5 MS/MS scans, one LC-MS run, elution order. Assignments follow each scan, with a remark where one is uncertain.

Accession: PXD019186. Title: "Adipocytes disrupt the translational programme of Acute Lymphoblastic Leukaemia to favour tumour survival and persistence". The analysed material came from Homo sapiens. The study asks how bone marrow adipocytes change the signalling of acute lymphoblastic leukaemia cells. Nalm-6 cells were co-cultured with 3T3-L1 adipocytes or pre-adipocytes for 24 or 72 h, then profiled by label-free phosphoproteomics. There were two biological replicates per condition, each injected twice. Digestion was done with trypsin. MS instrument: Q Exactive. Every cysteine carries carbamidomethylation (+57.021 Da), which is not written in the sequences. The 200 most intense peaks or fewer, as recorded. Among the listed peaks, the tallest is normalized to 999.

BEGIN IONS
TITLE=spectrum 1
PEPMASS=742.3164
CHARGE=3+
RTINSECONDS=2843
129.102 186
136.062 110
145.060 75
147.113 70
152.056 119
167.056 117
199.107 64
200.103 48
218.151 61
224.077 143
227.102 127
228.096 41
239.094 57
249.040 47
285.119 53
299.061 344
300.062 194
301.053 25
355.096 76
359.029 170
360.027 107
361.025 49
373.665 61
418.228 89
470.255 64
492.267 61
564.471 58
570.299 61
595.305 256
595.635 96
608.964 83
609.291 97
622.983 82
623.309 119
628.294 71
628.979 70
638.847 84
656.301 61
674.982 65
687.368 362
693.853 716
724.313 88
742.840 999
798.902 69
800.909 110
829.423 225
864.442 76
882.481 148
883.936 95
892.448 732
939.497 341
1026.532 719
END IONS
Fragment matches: y1-H2O = 129.102 | b2 = 145.060 | y1 = 147.113 | b3-H3PO4 = 228.096 | b4-H3PO4 = 285.119 | y4 = 418.228 | y10²⁺ = 470.255 | y13²⁺ = 638.847 | y14²⁺ = 687.368 | y17-H3PO4²⁺ = 800.909 | y18-H3PO4²⁺ = 829.423 | y9 = 882.481 | y10 = 939.497 | y11 = 1026.532
Candidate: SGT[Phospho]GSGGST[Phospho]PHISGPGPGRPSSK (confidence 0.25); or SGT[Phospho]GSGGS[Phospho]TPHISGPGPGRPSSK (confidence 0.20); or SGTGS[Phospho]GGST[Phospho]PHISGPGPGRPSSK (confidence 0.20); or SGTGS[Phospho]GGS[Phospho]TPHISGPGPGRPSSK (confidence 0.15)
The peaks do not settle the modification site.
Source protein: BCL11 transcription factor A (BCL11A, Q9H165)
Organism: Homo sapiens
Neutral mass: 2223.927 Da

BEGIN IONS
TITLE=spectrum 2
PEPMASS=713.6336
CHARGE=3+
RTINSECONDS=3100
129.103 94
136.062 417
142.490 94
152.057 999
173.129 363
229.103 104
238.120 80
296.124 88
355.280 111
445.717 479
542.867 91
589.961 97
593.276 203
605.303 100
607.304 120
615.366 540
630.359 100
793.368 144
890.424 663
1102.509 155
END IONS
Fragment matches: y1-H2O = 129.103 | a2 = 173.129 | y10²⁺ = 445.717 | y13-H3PO4²⁺ = 593.276 | y7 = 607.304 | y9 = 793.368 | y10 = 890.424 | y12 = 1102.509
Candidate: SLSDNGQPGT[Phospho]PDPADSGGTSAK (confidence 0.50)
Neutral mass: 2137.879 Da

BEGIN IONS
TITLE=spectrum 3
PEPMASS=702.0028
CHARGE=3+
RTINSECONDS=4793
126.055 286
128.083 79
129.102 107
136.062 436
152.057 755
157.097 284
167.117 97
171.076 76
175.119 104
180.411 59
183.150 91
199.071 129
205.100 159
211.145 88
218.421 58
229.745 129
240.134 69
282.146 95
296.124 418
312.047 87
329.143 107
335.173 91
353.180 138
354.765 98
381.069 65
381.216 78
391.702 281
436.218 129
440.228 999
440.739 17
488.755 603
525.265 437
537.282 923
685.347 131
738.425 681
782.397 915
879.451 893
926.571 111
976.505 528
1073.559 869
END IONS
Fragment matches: y1 = 175.119 | internal PL-CO = 183.150 | b2-H3PO4 = 199.071 | internal PL = 211.145 | internal PPS = 282.146 | b3-H3PO4 = 296.124 | internal PPSA = 353.180 | y7²⁺ = 391.702 | y8²⁺ = 440.228 | y9²⁺ = 488.755 | internal PPSATA = 525.265 | y10²⁺ = 537.282 | y6 = 685.347 | y7 = 782.397 | y8 = 879.451 | y9 = 976.505 | y10 = 1073.559
Candidate: S[Phospho]EPLPPSATAPPPPGPMQPR (confidence 0.60); or SEPLPPS[Phospho]ATAPPPPGPMQPR (confidence 0.20); or SEPLPPSAT[Phospho]APPPPGPMQPR (confidence 0.10)
The peaks do not settle the modification site.
Source protein: Histone deacetylase 7 (HDAC7, Q8WUI4)
Organism: Homo sapiens
Neutral mass: 2102.987 Da

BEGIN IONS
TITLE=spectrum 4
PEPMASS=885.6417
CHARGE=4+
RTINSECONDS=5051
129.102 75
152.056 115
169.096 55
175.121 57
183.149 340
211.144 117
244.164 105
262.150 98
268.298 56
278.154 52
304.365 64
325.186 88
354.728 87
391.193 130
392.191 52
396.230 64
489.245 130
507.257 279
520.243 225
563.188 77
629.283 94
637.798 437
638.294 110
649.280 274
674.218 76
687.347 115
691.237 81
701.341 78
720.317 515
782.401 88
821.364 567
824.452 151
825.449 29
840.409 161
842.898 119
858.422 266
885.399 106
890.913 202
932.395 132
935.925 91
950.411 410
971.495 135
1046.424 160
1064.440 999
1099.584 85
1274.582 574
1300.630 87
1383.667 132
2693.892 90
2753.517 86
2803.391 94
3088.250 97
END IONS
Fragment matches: b2 = 169.096 | y1 = 175.121 | internal PL-CO = 183.149 | internal PL = 211.144 | y2 = 262.150 | internal PLN = 325.186 | y3 = 391.193 | internal PPPSQ = 507.257 | y4 = 520.243 | y11-NH3²⁺ = 629.283 | y11²⁺ = 637.798 | y11²⁺ iso1 = 638.294 | y5 = 649.280 | y6 = 720.317 | y7 = 821.364 | b9-H2O = 840.409 | b9 = 858.422 | y16²⁺ = 890.913 | y8-H2O = 932.395 | y8 = 950.411 | b10 = 971.495 | y9-H2O = 1046.424 | y9 = 1064.440 | b11 = 1099.584 | y11 = 1274.582 | b13 = 1300.630 | b14-H3PO4 = 1383.667
Candidate: APVSSTESVIQSNT[Phospho]PT[Phospho]PPPSQPLNETAEEESR (confidence 0.75); or APVSSTESVIQS[Phospho]NTPT[Phospho]PPPSQPLNETAEEESR (confidence 0.15)
The peaks do not settle the modification site.
Source protein: Echinoderm microtubule-associated protein-like 4 (EML4, Q9HC35)
Organism: Homo sapiens
Neutral mass: 3538.538 Da

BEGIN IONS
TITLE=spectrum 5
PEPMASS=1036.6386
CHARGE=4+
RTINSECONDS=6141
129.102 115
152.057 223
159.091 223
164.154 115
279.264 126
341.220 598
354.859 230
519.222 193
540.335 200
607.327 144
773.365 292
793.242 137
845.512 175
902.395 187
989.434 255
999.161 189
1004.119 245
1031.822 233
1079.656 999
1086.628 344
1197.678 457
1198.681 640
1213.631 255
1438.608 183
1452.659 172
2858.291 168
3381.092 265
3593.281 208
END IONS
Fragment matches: y1-H2O = 129.102 | imm(W) = 159.091 | y3 = 341.220 | y7 = 773.365 | y8 = 902.395 | y9 = 989.434
Candidate: GEGTHS[Phospho]EEEGFAMDEEDS[Phospho]DGELNTWELSEGTNCPPK (confidence 0.15); or GEGTHS[Phospho]EEEGFAMDEEDSDGELNT[Phospho]WELSEGTNCPPK (confidence 0.10); or GEGT[Phospho]HSEEEGFAMDEEDS[Phospho]DGELNTWELSEGTNCPPK (confidence 0.10); or GEGT[Phospho]HS[Phospho]EEEGFAMDEEDSDGELNTWELSEGTNCPPK (confidence 0.10)
The peaks do not settle the modification site.
Neutral mass: 4142.525 Da